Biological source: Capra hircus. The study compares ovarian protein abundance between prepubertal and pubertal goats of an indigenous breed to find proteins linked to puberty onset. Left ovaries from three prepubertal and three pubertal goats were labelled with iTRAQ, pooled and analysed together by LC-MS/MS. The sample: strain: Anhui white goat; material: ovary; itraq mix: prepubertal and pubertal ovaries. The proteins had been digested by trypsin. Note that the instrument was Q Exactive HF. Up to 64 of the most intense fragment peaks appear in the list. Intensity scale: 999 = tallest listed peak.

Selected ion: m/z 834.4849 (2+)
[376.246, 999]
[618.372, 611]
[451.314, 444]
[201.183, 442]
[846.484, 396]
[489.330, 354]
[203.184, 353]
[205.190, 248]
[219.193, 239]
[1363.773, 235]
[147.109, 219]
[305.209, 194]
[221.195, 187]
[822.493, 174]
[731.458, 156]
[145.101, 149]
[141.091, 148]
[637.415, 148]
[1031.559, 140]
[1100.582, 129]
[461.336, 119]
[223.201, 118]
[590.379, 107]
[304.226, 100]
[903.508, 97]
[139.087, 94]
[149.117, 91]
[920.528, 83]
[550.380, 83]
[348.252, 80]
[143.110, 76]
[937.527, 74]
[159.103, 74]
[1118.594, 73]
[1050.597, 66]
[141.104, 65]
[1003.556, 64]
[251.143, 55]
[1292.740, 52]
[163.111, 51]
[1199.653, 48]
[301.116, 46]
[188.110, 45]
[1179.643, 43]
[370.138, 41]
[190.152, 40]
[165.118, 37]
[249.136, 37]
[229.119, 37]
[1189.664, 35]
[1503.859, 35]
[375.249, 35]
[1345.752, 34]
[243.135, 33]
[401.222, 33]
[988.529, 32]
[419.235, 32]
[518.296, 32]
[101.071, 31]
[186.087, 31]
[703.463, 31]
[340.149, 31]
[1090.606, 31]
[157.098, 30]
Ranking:
#1 (itraq8)-ALELDGQSVK(itraq8) (99%)
Mods: an iTRAQ 8-plex tag on the N-terminus and an iTRAQ 8-plex tag on K10
Chemical formula: C59[13C]14H126N18[15N]2O23
Share of listed intensity explained: 55%
Bond coverage: 9 of 9
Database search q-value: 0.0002
Protein's organism: Capra hircus
Marked peaks:
101.071	imm(Q)
186.087	int. GQ
305.209	intact tag
348.252	a1
376.246	b1
451.314	y1
461.336	a2
489.330	b2
550.380	y2
590.379	a3
618.372	b3
637.415	y3
703.463	a4
731.458	b4
822.493	y5
846.484	b5
903.508	b6
937.527	y6
1031.559	b7
1050.597	y7
1100.582	b8-H2O
1118.594	b8
1179.643	y8
1199.653	b9-H2O
1292.740	y9